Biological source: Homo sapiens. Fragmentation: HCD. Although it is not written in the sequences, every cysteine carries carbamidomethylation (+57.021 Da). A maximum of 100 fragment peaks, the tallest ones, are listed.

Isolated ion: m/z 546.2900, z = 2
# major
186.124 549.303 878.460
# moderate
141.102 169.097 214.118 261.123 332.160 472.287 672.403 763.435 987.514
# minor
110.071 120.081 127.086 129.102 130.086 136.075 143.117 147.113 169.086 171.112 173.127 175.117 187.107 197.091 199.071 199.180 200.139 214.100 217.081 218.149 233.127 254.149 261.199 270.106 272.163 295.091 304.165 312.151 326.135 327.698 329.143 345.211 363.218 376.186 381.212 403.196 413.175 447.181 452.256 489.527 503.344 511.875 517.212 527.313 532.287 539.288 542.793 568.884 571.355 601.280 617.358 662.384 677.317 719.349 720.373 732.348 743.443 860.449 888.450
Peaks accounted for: 147.113 -> y1 +K; 218.149 -> y2 +A; 381.212 -> y3 +Y; 452.256 -> y4 +A; 549.303 -> y5 +P; 662.384 -> y6 +L; 763.435 -> y7 +T; 878.460 -> y8 +D; 214.118 -> b2 +NV; 329.143 -> b3 +D; 129.102 -> y1-H2O; 130.086 -> y1-NH3; 200.139 -> y2-H2O; 860.449 -> y8-H2O; 197.091 -> b2-NH3; 186.124 -> a2; 141.102 -> internal PA-CO; 169.097 -> internal PA; 199.071 -> internal DT-H2O; 217.081 -> internal DT; 332.160 -> internal PAY; 403.196 -> internal PAYA; 136.075 -> imm. Y
Top candidate: NVDTLPAYAK, firm
Molecular formula: C49H78N12O16
Monoisotopic mass: 1090.5659 Da
Backbone bonds with an ion: 8 of 9
Species: Homo sapiens
Neutral mass: 1090.565 Da